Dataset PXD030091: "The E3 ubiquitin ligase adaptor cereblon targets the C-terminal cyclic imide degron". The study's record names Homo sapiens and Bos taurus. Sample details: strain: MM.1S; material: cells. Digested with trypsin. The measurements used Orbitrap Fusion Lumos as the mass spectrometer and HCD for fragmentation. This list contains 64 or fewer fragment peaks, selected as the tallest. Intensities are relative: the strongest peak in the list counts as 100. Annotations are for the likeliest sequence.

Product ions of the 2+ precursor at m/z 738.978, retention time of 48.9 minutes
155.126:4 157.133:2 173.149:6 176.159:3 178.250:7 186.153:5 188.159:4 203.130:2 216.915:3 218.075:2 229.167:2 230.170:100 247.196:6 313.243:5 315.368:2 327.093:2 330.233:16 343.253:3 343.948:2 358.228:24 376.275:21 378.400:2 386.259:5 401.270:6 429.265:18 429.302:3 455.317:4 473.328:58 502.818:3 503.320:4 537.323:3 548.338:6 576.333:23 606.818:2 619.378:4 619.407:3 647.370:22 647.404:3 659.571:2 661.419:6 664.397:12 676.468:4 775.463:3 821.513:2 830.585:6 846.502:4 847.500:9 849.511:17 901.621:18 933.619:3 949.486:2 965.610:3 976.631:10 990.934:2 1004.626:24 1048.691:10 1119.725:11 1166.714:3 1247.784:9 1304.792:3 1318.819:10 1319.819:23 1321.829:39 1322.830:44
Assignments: 376.28 y1; 473.33 y2; 830.59 y3; 901.62 y4; 1048.69 y5; 1119.73 y6; 358.23 b1; 429.27 b2; 576.33 b3; 647.37 b4; 1004.63 b5; 502.82 b5^2+; 455.32 y2-H2O; 330.23 a1; 401.27 a2; 548.34 a3; 619.38 a4; 976.63 a5; 647.40 int AFAK(tmt); 230.17 whole tag; 503.32 b5^2+ isotope
Best hit: (tmt)-QAFAK(tmt)PK(tmt), 99%
Modified residues: a TMT 6/10/11-plex tag on the N-terminus, a TMT 6/10/11-plex tag on K5 and a TMT 6/10/11-plex tag on K7
Monoisotopic mass: 1475.9433 Da
Explained intensity: 58%
Bonds covered: 6 of 6